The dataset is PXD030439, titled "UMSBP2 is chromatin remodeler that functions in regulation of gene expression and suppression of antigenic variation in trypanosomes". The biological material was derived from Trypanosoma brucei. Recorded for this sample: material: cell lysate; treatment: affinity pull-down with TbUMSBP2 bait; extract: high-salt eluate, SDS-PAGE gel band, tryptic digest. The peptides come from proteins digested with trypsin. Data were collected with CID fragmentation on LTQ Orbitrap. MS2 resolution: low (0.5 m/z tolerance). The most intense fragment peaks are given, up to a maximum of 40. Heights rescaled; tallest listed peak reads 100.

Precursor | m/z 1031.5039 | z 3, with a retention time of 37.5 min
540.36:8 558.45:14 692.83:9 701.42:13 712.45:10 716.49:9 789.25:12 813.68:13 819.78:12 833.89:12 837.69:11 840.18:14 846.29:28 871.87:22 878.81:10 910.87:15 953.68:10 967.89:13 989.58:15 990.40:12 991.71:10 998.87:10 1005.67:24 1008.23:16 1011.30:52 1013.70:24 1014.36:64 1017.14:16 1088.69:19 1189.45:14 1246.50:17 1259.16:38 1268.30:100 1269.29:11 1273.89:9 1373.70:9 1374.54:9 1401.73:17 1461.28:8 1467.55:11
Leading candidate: no reliable match
Precursor neutral mass: 3091.490 Da